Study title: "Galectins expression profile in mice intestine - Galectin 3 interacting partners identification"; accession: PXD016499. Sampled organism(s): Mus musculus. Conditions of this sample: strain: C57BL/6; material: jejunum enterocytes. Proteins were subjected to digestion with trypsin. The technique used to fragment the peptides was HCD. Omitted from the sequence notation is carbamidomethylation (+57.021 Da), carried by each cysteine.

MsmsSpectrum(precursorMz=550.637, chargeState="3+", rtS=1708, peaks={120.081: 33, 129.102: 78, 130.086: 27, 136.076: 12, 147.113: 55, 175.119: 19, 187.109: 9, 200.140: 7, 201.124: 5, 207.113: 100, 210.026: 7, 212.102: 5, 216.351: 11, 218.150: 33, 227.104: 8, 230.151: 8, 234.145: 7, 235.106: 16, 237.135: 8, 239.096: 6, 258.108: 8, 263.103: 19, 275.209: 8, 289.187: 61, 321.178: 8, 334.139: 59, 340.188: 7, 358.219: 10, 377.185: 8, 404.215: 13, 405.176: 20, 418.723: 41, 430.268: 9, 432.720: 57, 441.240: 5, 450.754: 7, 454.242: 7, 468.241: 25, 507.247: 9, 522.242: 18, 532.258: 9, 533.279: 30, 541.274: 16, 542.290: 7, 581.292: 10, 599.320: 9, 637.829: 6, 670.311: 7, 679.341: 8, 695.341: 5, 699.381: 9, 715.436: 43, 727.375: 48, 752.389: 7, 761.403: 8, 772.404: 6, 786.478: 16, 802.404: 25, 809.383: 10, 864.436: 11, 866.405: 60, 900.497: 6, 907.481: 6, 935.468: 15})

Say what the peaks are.
y1-H2O at 129.10 | y1-NH3 at 130.09 | y1 at 147.11 | a2 at 187.11 | y2 at 275.21 | int PEL at 340.19 | y6 2+ at 358.22 | b8 2+ at 432.72 | b9 2+ at 468.24 | b11 2+ at 581.29 | b5 at 599.32 | b12 2+ at 637.83 | b13-H2O 2+ at 679.34 | a7 at 699.38 | y6 at 715.44 | b7 at 727.38 | b14 2+ at 752.39 | y7 at 786.48 | b8 at 864.44 | a9 at 907.48 | b9 at 935.47

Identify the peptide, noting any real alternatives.
- VDRLDGAHAPELTKK (99%)

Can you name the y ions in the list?
y1, y2, y6 and y7.

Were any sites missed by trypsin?
Yes: after R3 and K14 (2 in all).

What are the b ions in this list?
b5, b7, b8, b9, b11, b12 and b14.